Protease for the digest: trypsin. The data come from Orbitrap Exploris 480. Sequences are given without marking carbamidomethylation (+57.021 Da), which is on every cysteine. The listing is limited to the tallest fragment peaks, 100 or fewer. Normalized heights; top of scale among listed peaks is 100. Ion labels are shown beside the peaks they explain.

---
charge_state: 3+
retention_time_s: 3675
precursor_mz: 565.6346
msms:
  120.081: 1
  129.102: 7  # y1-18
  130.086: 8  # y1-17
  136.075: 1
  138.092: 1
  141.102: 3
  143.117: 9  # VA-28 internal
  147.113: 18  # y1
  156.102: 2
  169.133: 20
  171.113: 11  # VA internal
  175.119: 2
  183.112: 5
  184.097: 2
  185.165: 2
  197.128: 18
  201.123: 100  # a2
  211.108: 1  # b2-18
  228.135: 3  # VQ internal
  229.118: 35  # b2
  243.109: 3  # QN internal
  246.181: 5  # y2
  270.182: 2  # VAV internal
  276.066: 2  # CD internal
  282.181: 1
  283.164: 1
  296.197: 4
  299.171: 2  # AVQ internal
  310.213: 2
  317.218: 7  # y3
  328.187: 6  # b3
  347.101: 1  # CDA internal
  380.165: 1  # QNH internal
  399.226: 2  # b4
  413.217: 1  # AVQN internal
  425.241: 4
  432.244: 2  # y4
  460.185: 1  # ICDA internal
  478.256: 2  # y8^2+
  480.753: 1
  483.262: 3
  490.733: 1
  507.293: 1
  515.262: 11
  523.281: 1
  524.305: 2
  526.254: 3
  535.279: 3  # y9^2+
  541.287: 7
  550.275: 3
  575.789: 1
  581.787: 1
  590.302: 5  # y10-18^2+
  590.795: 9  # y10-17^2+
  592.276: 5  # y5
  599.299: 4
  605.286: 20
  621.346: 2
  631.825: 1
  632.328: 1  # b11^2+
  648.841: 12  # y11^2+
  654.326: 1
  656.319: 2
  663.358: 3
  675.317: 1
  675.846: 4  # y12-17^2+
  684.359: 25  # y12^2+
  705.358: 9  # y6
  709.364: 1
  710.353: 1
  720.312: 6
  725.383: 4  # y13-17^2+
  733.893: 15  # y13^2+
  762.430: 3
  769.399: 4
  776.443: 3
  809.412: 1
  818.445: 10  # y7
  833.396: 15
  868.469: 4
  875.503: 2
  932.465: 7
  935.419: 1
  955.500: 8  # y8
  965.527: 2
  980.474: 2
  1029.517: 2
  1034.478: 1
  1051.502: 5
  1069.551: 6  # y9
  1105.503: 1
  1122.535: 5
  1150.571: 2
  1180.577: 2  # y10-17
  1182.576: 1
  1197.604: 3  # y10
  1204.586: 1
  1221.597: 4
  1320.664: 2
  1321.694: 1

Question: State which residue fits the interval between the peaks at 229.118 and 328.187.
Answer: The gap equals 99.069 and corresponds to valine (V), which has a residue mass of 99.068.

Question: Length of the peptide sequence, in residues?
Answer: Peptide length = 15 residues.

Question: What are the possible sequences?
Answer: {"DLVAVQNHIICDAVK": 0.99}
Probable second peptide in the scan: VPVLDPM[+15.9949]WR [z=2] - y1 (175.119); b2 (197.128); b3 (296.197); b5 (524.305); y4 (605.286); y5 (720.312); y6 (833.396); y7 (932.465); y8 (1029.517)